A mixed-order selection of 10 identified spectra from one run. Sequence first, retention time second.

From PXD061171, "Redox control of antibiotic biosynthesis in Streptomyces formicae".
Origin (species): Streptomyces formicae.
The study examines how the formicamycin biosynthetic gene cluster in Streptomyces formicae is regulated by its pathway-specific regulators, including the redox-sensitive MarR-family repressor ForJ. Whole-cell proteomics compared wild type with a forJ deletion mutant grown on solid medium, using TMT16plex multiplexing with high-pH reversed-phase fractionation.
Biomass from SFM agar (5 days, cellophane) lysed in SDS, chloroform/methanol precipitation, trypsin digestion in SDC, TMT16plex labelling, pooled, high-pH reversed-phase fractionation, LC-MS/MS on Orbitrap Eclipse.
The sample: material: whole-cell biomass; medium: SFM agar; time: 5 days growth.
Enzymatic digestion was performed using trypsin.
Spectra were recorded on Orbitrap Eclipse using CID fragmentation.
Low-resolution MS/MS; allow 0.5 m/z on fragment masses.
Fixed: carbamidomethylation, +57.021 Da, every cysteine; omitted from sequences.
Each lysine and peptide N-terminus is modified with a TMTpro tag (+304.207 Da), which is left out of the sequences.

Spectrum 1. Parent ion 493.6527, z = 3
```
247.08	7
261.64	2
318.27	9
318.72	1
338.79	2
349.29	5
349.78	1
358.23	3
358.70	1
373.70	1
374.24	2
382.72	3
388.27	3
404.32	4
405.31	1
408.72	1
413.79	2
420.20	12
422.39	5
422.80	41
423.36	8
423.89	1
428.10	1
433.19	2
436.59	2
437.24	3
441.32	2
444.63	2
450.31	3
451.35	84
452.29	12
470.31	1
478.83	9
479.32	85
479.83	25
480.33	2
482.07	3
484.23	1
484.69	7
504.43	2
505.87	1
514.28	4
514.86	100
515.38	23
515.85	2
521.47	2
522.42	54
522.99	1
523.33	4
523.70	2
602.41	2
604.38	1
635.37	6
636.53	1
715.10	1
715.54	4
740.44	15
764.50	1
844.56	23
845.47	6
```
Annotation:
451.35	y1
522.42	y2
635.37	y3
318.27	y3 2+
382.72	y4 2+
404.32	b1
602.41	b3
715.54	b4
358.23	b4 2+
844.56	b5
422.80	b5 2+
479.32	b6 2+
514.86	b7 2+
504.43	y2-H2O
349.29	b4-H2O 2+
413.79	b5-H2O 2+
405.31	b1 isotope
452.29	y1 isotope
636.53	y3 isotope
845.47	b5 isotope
Peptide candidates:
1. VPTLELAK (prob. 0.99)
Retention time: 79.1 min

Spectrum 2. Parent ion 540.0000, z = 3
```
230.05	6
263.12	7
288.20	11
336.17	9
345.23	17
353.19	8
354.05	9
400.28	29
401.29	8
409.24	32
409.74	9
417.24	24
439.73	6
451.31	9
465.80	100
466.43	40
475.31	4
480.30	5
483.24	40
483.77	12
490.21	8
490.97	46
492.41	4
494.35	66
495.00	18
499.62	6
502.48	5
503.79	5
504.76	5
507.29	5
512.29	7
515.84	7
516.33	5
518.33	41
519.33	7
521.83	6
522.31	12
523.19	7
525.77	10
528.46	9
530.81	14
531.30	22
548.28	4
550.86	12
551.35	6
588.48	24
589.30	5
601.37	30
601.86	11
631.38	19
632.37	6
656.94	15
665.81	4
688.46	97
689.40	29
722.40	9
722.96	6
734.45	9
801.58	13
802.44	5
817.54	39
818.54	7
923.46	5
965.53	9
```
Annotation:
288.20	y2
417.24	y3
518.33	y4
631.38	y5
688.46	y6
801.58	y7
515.84	y9 2+
588.48	b3
817.54	b5
409.24	b5 2+
494.35	b7 2+
550.86	b8 2+
601.86	b9 2+
722.40	b11 2+
400.28	y3-NH3
656.94	b10-H2O 2+
519.33	y4 isotope
589.30	b3 isotope
632.37	y5 isotope
802.44	y7 isotope
818.54	b5 isotope
Peptide candidates:
1. IAVTQLGITEIR (prob. 0.99)
Retention time: 83.6 min

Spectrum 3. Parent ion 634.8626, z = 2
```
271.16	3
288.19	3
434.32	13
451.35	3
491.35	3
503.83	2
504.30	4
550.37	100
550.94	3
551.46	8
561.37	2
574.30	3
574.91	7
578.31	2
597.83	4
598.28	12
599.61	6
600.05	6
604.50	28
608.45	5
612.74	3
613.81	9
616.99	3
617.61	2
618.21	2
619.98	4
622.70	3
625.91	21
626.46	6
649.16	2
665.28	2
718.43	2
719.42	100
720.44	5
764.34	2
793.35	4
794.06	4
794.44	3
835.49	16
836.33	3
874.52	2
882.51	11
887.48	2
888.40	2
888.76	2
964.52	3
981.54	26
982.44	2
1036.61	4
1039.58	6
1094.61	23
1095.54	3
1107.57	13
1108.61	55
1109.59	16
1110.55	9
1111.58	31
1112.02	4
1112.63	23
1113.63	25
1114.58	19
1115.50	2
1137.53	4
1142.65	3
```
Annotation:
288.19	y2
550.37	y4
835.49	y7
434.32	b1
491.35	b2
604.50	b3
719.42	b4
882.51	b5
981.54	b6
1094.61	b7
271.16	y2-NH3
625.91	precursor-H2O 2+
720.44	b4 isotope
836.33	y7 isotope
982.44	b6 isotope
1095.54	b7 isotope
Peptide candidates:
1. EGLDYVLR (prob. 0.99)
Retention time: 72.0 min

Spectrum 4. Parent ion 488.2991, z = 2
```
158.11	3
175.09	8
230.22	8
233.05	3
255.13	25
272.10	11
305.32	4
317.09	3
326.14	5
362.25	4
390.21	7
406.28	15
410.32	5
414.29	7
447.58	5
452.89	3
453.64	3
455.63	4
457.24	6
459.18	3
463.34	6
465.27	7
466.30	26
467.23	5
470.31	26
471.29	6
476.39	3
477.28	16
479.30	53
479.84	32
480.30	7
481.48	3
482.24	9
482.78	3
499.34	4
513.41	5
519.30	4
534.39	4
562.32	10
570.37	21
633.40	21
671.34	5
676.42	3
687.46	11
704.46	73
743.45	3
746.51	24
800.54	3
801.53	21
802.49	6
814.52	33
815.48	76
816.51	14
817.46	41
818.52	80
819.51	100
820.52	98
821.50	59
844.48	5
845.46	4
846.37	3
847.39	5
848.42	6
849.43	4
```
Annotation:
175.09	y1
272.10	y2
414.29	y4
513.41	y5
570.37	y6
406.28	b1
463.34	b2
562.32	b3
633.40	b4
704.46	b5
801.53	b6
158.11	y1-NH3
255.13	y2-NH3
534.39	a3
676.42	a5
479.30	precursor-H2O 2+
802.49	b6 isotope
Peptide candidates:
1. TGVAAPR (prob. 0.99)
Retention time: 37.5 min

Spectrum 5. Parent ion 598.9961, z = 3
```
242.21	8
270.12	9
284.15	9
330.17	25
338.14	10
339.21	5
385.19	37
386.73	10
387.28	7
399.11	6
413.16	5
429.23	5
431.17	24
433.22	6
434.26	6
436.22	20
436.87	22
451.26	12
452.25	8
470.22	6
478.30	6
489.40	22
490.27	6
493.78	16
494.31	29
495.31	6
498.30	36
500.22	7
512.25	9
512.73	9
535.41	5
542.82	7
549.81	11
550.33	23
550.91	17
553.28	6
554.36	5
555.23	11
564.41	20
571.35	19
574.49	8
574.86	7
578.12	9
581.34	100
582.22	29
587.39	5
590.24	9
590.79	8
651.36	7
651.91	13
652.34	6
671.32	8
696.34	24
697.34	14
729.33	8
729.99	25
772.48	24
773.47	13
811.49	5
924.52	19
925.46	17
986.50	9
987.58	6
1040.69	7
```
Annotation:
338.14	y2
494.31	y4
581.34	y5
696.34	y6
924.52	y8
512.73	y9 2+
489.40	b2
772.48	b4
986.50	b6
493.78	b6 2+
550.33	b7 2+
651.36	b9 2+
729.33	b11 2+
490.27	b2 isotope
495.31	y4 isotope
582.22	y5 isotope
697.34	y6 isotope
773.47	b4 isotope
987.58	b6 isotope
Peptide candidates:
1. ALPWVDLDSGVYR (prob. 0.99)
Retention time: 93.0 min

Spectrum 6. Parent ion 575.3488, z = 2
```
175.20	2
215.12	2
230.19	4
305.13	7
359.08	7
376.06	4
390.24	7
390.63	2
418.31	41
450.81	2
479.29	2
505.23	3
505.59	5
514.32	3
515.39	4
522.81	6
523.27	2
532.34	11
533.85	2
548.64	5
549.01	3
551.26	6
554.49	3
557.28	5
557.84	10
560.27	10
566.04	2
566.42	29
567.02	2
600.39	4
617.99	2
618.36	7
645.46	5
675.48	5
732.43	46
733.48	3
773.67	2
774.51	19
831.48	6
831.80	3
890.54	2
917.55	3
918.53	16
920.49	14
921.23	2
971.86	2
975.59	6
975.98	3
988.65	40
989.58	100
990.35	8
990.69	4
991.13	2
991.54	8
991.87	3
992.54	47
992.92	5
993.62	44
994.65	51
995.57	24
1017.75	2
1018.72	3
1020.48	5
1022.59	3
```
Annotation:
175.20	y1
532.34	y6
645.46	y7
732.43	y8
418.31	b1
505.23	b2
618.36	b3
675.48	b4
774.51	b5
831.48	b6
918.53	b7
975.59	b8
215.12	y2-NH3
359.08	y4-NH3
514.32	y6-H2O
600.39	b3-H2O
390.24	a1
566.42	precursor-H2O 2+
733.48	y8 isotope
Peptide candidates:
1. ISIGVGSGR (prob. 0.99)
Retention time: 60.9 min

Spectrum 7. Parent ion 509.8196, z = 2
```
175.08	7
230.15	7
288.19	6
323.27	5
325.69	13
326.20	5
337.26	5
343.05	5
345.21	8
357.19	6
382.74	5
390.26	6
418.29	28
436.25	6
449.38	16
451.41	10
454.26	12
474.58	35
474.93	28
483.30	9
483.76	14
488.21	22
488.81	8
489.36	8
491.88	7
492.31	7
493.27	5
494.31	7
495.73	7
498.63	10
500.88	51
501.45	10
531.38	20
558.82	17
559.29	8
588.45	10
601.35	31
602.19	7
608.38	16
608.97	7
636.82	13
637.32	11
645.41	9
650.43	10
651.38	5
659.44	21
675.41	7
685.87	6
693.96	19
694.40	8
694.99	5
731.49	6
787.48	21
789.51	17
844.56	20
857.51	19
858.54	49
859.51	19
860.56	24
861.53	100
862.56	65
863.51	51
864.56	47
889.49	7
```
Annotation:
175.08	y1
488.21	y5
601.35	y6
418.29	b1
531.38	b2
588.45	b3
659.44	b4
787.48	b5
844.56	b6
390.26	a1
500.88	precursor-H2O 2+
602.19	y6 isotope
Peptide candidates:
1. LLGAQGR (prob. 0.95)
Retention time: 54.7 min

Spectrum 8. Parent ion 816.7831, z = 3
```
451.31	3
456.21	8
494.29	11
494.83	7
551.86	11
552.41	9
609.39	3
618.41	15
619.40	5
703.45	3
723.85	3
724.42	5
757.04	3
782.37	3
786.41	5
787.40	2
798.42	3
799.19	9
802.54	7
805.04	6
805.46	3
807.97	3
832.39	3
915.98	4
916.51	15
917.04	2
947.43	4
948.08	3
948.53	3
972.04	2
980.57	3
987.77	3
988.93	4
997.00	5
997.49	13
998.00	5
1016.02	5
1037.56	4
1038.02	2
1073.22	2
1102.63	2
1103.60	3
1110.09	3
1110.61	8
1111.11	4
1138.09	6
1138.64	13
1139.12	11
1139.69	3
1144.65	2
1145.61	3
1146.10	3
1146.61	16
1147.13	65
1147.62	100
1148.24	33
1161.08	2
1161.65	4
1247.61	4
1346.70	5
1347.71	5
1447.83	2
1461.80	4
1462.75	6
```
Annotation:
456.21	y4
987.77	y6
494.29	y6 2+
1102.63	y7
551.86	y7 2+
609.39	y8 2+
915.98	y14 2+
618.41	b3
1103.60	b8
552.41	b8 2+
1346.70	b10
1461.80	b11
997.49	b13 2+
798.42	b5-H2O
619.40	b3 isotope
1347.71	b10 isotope
Peptide candidates:
1. NAQPTSVTQDDKVPSPR (prob. 0.99)
Retention time: 50.0 min

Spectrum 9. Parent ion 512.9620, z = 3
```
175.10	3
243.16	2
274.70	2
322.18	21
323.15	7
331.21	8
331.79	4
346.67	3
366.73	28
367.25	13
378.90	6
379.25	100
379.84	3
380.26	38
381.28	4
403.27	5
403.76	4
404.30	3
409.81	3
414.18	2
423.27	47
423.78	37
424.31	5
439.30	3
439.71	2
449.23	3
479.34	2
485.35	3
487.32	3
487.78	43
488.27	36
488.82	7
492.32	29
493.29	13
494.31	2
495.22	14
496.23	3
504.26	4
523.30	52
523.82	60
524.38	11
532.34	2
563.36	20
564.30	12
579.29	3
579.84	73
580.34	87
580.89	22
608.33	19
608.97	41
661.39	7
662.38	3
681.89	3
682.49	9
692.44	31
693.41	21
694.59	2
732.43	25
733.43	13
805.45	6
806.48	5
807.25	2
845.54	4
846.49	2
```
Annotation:
175.10	y1
322.18	y2
379.25	y3
492.32	y4
563.36	y5
692.44	y6
346.67	y6 2+
805.45	y7
403.27	y7 2+
532.34	b2
661.39	b3
732.43	b4
366.73	b4 2+
845.54	b5
423.27	b5 2+
487.78	b6 2+
523.30	b7 2+
579.84	b8 2+
608.33	b9 2+
681.89	b10 2+
493.29	y4 isotope
662.38	b3 isotope
733.43	b4 isotope
846.49	b5 isotope
Peptide candidates:
1. VQEAIEALGFR (prob. 0.99)
Retention time: 94.8 min

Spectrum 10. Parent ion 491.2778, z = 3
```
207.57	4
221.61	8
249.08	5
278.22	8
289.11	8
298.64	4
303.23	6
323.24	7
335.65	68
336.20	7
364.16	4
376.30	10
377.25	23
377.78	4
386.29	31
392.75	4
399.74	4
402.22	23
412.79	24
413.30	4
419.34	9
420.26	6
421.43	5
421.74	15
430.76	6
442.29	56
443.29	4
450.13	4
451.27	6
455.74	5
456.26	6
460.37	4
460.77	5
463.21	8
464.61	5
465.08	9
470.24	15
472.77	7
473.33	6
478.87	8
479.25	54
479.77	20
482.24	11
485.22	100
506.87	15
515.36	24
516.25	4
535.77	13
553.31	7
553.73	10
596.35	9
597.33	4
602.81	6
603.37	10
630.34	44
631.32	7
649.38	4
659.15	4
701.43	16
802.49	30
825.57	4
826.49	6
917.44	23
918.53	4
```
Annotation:
289.11	y2
402.22	y3
515.36	y4
630.34	y5
701.43	y6
802.49	y7
917.44	y8
442.29	b1
221.61	b1 2+
278.22	b2 2+
335.65	b3 2+
386.29	b4 2+
421.74	b5 2+
479.25	b6 2+
535.77	b7 2+
649.38	b9 2+
506.87	y9-H2O 2+
412.79	b5-H2O 2+
470.24	b6-H2O 2+
485.22	precursor-H2O 3+
443.29	b1 isotope
516.25	y4 isotope
631.32	y5 isotope
918.53	y8 isotope
Peptide candidates:
1. HIDTADLLNR (prob. 0.99)
Retention time: 61.0 min